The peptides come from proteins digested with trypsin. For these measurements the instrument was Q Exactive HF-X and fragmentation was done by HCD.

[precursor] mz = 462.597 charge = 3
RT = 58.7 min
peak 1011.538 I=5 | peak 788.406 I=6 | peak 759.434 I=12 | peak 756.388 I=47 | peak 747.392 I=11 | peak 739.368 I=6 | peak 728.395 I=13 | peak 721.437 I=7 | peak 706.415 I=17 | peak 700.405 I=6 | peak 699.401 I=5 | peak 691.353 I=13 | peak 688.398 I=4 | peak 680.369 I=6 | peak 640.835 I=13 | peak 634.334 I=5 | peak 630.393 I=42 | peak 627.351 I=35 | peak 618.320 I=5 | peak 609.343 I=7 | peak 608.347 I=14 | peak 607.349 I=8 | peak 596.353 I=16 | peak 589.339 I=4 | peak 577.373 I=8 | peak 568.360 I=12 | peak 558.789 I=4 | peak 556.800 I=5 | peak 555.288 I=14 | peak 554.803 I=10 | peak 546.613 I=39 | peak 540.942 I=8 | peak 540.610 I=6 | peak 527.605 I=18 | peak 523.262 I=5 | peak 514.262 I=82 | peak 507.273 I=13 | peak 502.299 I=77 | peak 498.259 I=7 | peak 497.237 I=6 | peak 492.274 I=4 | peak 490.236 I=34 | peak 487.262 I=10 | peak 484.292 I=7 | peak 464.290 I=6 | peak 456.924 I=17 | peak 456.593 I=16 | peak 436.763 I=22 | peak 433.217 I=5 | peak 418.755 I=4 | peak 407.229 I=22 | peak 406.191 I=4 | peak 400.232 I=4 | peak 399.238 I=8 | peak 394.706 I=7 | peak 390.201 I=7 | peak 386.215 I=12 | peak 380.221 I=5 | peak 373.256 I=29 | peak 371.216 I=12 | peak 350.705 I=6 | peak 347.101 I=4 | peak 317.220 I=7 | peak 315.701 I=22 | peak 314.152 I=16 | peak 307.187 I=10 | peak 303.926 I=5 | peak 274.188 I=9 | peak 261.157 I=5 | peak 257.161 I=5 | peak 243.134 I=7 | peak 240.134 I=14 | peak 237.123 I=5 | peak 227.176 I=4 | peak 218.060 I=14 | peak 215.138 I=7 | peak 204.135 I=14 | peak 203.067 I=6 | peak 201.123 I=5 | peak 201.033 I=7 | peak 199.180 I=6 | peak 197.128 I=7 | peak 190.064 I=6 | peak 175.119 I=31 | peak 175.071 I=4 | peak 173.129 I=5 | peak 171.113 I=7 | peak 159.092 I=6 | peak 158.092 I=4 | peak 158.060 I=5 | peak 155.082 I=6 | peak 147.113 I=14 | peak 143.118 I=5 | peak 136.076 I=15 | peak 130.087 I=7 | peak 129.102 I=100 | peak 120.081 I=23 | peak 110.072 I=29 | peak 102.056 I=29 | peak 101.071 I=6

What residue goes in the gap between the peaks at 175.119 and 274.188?
Taking the difference yields 99.069, in agreement with valine (V), residue mass 99.068.

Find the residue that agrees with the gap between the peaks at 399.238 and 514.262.
Subtraction gives 115.024, which matches the residue mass of aspartate (D) (115.027).

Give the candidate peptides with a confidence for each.
RIEDLEKEVVR (0.99)

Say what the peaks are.
175.119 -> y1; 274.188 -> y2; 373.256 -> y3; 502.299 -> y4; 630.393 -> y5; 315.701 -> y5++; 759.434 -> y6; 380.221 -> y6++; 436.763 -> y7++; 399.238 -> b3; 514.262 -> b4; 627.351 -> b5; 756.388 -> b6; 507.273 -> b8++; 556.800 -> b9++; 158.092 -> y1-NH3; 257.161 -> y2-NH3; 484.292 -> y4-H2O; 307.187 -> y5-NH3++; 371.216 -> y6-H2O++; 497.237 -> b4-NH3; 609.343 -> b5-H2O; 739.368 -> b6-NH3; 498.259 -> b8-H2O++; 728.395 -> a6; 456.593 -> p-H2O+++; 456.924 -> p-NH3+++; 215.138 -> int(IE-CO); 243.134 -> int(IE); 102.056 -> imm. E
Likely co-fragmented peptide: RASAPLPGFSAPGR, charge 3, m/z 461.92; its peaks: 386.215 -> b4; 400.232 -> y4; 487.262 -> y5; 596.353 -> b6; 634.334 -> y6; 691.353 -> y7; 788.406 -> y8